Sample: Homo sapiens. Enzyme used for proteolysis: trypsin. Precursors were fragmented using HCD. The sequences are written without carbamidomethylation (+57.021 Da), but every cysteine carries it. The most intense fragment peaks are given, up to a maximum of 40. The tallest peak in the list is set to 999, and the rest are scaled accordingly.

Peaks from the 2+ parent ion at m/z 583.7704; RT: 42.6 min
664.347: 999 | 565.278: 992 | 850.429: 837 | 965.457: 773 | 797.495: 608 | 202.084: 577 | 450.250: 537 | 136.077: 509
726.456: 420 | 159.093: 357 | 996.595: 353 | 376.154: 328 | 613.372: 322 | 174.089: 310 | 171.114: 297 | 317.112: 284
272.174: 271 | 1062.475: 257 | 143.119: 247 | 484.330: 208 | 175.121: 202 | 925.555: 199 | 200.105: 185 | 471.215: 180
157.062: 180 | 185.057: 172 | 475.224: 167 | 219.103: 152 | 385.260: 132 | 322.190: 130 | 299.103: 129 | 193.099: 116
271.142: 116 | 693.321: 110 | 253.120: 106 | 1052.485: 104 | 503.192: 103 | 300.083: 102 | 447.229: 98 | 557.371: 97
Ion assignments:
175.121 y1 +R
322.190 y2 +F
450.250 y3 +Q
565.278 y4 +D
664.347 y5 +V
850.429 y6 +W
965.457 y7 +D
1052.485 y8 +S
202.084 b2 +NS
317.112 b3 +D
503.192 b4 +W
185.057 b2-NH3
299.103 b3-H2O
300.083 b3-NH3
174.089 a2
159.093 immonium W
Leading candidate: NSDWVDQFR (prob. 0.99)
PTMs: none | Elemental formula: C51H71N15O17 | Calculated monoisotopic mass: 1165.5152 Da | Share of listed intensity explained: 54% | Cleavages seen: 8 of 8 | Protein's organism: Homo sapiens | Neutral mass: 1165.526 Da | Order taken from the database: none